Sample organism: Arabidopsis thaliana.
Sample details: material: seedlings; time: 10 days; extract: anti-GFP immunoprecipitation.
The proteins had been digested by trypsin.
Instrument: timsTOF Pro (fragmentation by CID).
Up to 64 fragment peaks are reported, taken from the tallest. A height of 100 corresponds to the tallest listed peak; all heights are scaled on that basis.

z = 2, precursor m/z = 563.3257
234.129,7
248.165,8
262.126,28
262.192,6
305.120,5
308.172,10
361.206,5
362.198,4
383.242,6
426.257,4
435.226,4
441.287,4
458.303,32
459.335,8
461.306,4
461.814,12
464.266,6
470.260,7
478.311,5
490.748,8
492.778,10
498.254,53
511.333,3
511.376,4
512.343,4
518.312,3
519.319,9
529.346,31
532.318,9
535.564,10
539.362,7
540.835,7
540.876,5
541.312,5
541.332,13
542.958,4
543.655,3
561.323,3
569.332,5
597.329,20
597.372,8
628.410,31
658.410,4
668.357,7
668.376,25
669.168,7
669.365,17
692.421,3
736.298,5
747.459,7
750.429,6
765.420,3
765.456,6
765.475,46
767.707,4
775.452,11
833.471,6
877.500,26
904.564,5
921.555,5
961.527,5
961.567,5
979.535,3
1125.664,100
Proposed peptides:
1) [Carbamidomethyl]-FGVHVAPITK [75%]
Observed mass: 1124.637 Da
Explained peaks: 248.165 y_2 +TK; 458.303 y_4 +PI; 529.346 y_5 +A; 628.410 y_6 +V; 765.456 y_7 +H; 383.242 y_7++; 921.555 y_9 +GV; 262.126 b_2 +[Carbamidomethyl]-FG; 498.254 b_4 +VH; 597.329 b_5 +V; 668.357 b_6 +A; 765.420 b_7 +P; 979.535 b_9 +IT; 511.333 y_5-H2O; 747.459 y_7-H2O; 961.527 b_9-H2O; 234.129 a_2; 470.260 a_4